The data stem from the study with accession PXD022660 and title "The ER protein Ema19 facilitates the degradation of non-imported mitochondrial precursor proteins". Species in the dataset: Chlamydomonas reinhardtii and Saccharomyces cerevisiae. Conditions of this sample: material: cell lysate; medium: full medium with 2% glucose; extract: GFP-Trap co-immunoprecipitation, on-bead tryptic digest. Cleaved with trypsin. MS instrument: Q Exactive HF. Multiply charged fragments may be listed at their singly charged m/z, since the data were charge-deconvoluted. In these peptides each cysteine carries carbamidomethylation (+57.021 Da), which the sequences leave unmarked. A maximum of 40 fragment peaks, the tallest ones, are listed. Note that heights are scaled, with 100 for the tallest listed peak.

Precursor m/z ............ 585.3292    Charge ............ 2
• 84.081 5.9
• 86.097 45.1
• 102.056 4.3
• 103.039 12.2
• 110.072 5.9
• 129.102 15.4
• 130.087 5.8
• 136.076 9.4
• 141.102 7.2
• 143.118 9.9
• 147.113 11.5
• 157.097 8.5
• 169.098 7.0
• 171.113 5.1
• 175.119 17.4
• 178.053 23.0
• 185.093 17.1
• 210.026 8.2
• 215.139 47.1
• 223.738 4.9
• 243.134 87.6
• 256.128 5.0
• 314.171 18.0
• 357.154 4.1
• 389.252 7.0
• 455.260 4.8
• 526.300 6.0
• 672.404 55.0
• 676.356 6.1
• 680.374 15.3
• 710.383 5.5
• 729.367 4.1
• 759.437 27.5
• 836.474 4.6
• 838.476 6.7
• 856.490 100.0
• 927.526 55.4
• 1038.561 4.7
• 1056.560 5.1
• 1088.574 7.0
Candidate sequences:
#1 IEAPSPSVNKK - 99%
Modified residues: none; Molecular formula: C51H88N14O17; Calculated monoisotopic mass: 1168.6452 Da; Error: -1.1 ppm; Matched intensity: 80%; Protein: Nucleolar protein NET1 (NET1, P47035); Residues: 1028-1038; Organism: Saccharomyces cerevisiae
Assigned peaks:
84.08 → immonium K-NH3
86.10 → immonium L/I
102.06 → immonium E
129.10 → y1-H2O
130.09 → y1-NH3
141.10 → internal-AP-CO
147.11 → y1
157.10 → internal-PS-CO
169.10 → internal-AP
185.09 → internal-PS
215.14 → a2
243.13 → b2
256.13 → internal-APS
314.17 → b3
389.25 → y3
455.26 → y9-H2O^2
526.30 → internal-PSVNK
672.40 → y6
759.44 → y7
838.48 → y8-H2O
856.49 → y8
927.53 → y9
1038.56 → y10-H2O
1056.56 → y10